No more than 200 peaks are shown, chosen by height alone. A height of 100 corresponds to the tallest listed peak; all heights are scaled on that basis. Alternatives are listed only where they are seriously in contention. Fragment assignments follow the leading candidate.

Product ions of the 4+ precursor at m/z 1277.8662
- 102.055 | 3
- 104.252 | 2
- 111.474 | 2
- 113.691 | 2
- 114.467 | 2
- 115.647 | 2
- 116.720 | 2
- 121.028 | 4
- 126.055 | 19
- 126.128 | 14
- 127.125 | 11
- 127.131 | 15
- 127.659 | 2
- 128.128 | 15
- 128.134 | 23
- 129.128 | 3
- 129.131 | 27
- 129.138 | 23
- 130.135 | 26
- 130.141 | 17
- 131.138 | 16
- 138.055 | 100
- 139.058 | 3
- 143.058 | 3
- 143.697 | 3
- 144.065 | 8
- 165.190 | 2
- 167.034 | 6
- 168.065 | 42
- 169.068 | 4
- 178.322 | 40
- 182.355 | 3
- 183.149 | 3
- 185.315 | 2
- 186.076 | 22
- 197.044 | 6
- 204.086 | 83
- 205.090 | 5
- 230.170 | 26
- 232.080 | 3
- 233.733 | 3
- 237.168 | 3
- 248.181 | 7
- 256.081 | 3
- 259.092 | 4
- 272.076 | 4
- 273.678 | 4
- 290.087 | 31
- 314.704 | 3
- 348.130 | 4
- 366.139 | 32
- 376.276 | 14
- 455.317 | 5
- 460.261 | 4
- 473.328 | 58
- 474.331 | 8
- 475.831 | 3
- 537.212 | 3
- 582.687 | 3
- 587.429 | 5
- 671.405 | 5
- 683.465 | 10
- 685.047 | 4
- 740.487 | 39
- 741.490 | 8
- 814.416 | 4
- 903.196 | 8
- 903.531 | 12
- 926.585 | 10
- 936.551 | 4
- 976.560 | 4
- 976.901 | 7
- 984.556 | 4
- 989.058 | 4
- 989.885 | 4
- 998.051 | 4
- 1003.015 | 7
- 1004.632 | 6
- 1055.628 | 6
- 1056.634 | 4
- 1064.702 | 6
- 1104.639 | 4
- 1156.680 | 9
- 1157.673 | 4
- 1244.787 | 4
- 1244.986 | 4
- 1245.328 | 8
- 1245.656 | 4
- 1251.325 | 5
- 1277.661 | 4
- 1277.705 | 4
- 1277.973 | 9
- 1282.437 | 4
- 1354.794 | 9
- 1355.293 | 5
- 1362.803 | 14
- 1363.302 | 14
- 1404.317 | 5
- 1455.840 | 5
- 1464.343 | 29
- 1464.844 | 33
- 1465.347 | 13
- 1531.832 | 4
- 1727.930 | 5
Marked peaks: immonium E 102.055, tag reporter 126.128, tag reporter 127.125, tag reporter 127.131, tag reporter 128.128, tag reporter 128.134, tag reporter 129.128, tag reporter 129.131, tag reporter 129.138, tag reporter 130.135, tag reporter 130.141, tag reporter 131.138, oxonium HexNAc fragment 138.055, oxonium HexNAc fragment M+1 139.058, oxonium HexNAc fragment 144.065, oxonium HexNAc-2H2O 168.065, oxonium HexNAc-2H2O M+1 169.068, oxonium HexNAc-H2O 186.076, oxonium HexNAc 204.086, oxonium HexNAc M+1 205.090, cleaved tag 230.170, y2++ 237.168, oxonium HexHexNAc 366.139, y1+ 376.276, y2-H2O+ 455.317, y2+ 473.328, y2+ M+1 474.331, b4++ 475.831, b1+ 587.429, b7++ 671.405, y4+ 683.465, y5+ 740.487, y5+ M+1 741.490, y7+ 926.585, Y1+++ 976.560, Y1+++ M+1 976.901, b13-NH3++ 984.556, y8+ 1055.628, y8+ M+1 1056.634, b5+ 1064.702, y9+ 1156.680, Y0++ 1362.803, Y0++ M+1 1363.302, b8+ 1455.840, Y1++ 1464.343, Y1++ M+1 1464.844, Y1++ M+2 1465.347, Y4++ 1727.930
Call: (+229.16)-K(+229.16)LHINYNNLTESVGPLPK(+229.16), glycosylated (about 2384 Da of glycan, composition uncertain) (prob. 0.90)
Precursor neutral mass: 5107.436 Da

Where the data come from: The analysed material came from Mus musculus. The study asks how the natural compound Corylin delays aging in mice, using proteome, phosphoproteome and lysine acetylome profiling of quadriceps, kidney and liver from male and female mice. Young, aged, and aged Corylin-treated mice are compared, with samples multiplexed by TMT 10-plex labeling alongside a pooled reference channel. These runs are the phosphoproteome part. Protease for the digest: trypsin. Acquisition instrument: Orbitrap Fusion Lumos.